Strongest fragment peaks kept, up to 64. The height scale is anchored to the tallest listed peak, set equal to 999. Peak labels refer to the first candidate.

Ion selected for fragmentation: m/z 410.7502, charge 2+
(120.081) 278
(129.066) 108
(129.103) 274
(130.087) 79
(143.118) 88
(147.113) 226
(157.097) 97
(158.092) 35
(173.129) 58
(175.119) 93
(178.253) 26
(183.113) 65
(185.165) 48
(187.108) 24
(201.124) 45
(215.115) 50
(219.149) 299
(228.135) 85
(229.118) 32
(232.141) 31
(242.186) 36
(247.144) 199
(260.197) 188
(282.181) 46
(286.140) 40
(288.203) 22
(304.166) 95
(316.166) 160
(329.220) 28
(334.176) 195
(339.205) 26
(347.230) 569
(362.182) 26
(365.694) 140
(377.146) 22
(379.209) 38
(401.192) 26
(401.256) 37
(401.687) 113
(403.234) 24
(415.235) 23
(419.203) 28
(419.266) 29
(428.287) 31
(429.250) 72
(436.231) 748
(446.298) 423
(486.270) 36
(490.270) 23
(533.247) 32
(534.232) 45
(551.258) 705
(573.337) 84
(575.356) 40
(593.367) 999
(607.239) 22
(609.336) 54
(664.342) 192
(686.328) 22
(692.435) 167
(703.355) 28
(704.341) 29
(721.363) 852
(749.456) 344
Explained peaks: 147.113 = y1 +K, 260.197 = y2 +L, 347.230 = y3 +S, 446.298 = y4 +V, 593.367 = y5 +F, 692.435 = y6 +V, 749.456 = y7 +G, 129.066 = b2 +AG, 228.135 = b3 +V, 129.103 = y1-H2O, 130.087 = y1-NH3, 242.186 = y2-H2O, 329.220 = y3-H2O, 428.287 = y4-H2O, 575.356 = y5-H2O, 304.166 = int GVF, 316.166 = int FVS-H2O, 334.176 = int FVS, 403.234 = int GVFV, 120.081 = immonium F
Possible identities:
* AGVFVSLK (confident, 99%)
Formula: C39H65N9O10 | Precursor error: +0.5 ppm | Bonds covered: 7 of 7 | Residues whose order the peaks leave open: none

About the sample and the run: Sample source (organism): Moorella thermoacetica ATCC 39073. Sample conditions: strain: ATCC 39073. Protease for the digest: trypsin. The mass spectrometer used was Orbitrap Fusion Lumos, with HCD as the fragmentation method.